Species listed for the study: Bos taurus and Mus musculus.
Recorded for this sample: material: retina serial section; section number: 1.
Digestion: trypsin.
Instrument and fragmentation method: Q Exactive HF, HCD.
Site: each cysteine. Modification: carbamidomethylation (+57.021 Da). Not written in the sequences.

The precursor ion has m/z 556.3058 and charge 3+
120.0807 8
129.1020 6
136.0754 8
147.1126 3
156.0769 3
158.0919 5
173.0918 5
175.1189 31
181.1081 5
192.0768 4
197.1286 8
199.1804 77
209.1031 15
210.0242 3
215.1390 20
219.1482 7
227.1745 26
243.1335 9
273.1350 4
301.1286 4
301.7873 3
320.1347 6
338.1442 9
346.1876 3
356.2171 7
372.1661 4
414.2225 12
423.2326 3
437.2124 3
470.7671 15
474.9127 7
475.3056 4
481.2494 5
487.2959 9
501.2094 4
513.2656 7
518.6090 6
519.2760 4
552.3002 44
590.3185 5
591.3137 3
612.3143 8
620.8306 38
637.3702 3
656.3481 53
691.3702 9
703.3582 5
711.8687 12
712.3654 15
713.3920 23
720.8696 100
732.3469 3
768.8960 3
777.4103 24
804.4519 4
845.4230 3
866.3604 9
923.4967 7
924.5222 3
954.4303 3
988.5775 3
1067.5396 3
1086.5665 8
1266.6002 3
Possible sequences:
* LLEAHYARPEIAQR (99%)
Chemical formula: C74H119N23O21
Calculated mass: 1665.8951 Da
Share of listed intensity explained: 79%
Cleavages seen: 9 of 13
Species: Mus musculus
Stretches of unproven order: A7-R8, P9-E10, I11-Q13
Interpreted peaks:
175.1189	y1
487.2959	y4
713.3920	y6
470.7671	y8(2+)
552.3002	y9(2+)
620.8306	y10(2+)
656.3481	y11(2+)
720.8696	y12(2+)
777.4103	y13(2+)
518.6090	y13(3+)
227.1745	b2
356.2171	b3
158.0919	y1-NH3
923.4967	y8-NH3
1086.5665	y9-NH3
612.3143	y10-NH3(2+)
711.8687	y12-H2O(2+)
768.8960	y13-NH3(2+)
199.1804	a2
181.1081	int(AH-CO)
209.1031	int(AH)
215.1390	int(LE-CO)
243.1335	int(LE)
273.1350	int(HY-CO)
301.1286	int(HY)
320.1347	int(EAH-H2O)
338.1442	int(EAH)
372.1661	int(AHY)
501.2094	int(EAHY)
136.0754	Y immonium
712.3654	y12-H2O(2+) iso1